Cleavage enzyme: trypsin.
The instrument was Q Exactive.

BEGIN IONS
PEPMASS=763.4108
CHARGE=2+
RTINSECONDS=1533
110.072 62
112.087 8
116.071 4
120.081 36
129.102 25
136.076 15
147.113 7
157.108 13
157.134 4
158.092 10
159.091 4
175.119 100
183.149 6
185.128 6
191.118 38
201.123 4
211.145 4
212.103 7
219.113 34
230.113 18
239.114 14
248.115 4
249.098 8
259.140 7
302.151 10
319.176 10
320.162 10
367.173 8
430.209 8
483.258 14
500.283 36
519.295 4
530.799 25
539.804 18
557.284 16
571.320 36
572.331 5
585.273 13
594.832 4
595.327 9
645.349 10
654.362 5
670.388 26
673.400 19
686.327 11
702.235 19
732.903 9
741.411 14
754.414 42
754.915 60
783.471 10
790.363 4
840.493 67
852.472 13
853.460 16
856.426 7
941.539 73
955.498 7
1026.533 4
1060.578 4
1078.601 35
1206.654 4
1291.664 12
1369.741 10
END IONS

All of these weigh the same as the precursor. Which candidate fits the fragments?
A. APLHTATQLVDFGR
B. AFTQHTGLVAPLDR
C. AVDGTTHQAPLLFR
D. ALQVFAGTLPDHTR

The answer is B.

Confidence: almost certain, 99%
Annotated peaks: y1 175.119, y9 941.539, y8 840.493, H immonium 110.072, a2 191.118, y4 500.283, F immonium 120.081, y5 571.320, y10 1078.601, b2 219.113, y6 670.388, y10-H2O++ 530.799, internal-TQ 230.113, y10++ 539.804, a5 557.284, internal-HT 239.114, y4-NH3 483.258, b5 585.273, y1-H2O 157.108, b6 686.327, b3-H2O 302.151, b3 320.162, y12-H2O++ 645.349, y7 783.471, y1-NH3 158.092, internal-TQH 367.173, R-NH3 immonium 112.087, b4-H2O 430.209, b9 955.498, b8 856.426, internal-TQ-H2O 212.103, internal-PL-CO 183.149, y12++ 654.362, b10 1026.533, internal-PL 211.145, y11-H2O++ 594.832, y11 1206.654